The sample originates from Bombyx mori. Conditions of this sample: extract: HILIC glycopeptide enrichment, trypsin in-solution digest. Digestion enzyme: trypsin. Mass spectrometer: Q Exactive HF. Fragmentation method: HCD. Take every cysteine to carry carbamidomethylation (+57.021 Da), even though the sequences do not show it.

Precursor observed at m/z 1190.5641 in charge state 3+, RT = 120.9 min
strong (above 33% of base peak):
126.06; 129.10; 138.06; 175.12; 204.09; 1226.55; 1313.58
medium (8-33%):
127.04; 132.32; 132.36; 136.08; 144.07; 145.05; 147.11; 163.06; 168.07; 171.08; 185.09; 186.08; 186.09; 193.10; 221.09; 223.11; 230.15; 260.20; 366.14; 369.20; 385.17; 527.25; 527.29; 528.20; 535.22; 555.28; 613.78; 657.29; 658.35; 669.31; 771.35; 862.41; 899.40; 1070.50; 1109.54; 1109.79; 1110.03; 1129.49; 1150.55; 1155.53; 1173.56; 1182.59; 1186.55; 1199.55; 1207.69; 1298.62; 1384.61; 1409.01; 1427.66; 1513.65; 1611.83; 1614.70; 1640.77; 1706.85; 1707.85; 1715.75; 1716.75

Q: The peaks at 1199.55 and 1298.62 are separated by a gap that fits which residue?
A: Observed difference: 99.07. Matching residue: valine (V). Residue mass: 99.07.

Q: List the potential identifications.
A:
#1 TKADLEGPEEEVENVTLTTEASPTETEGAGDGHR (98%)

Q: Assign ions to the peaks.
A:
y1 175.12
internal-GAG 186.09
b2 230.15
y3 369.20
internal-EASP 385.17
b10-NH3++ 527.25
y12++ 613.78
y13++ 657.29
b6 658.35
y7 669.31
b14++ 771.35
b16-H2O++ 862.41
y9 899.40
b10 1070.50
y11 1129.49
b11 1199.55
y12 1226.55
b12 1298.62
y13 1313.58
y14 1384.61
b13 1427.66
y15 1513.65
y16 1614.70
b15 1640.77
y17 1715.75
y17 M+1 1716.75

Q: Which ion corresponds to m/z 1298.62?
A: The signal at m/z 1298.62 is annotated b12: the first 12 residues (TKADLEGPEEEV), charge 1+.

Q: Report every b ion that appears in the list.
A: b2, b6, b10, b11, b12, b13, b14 and b15.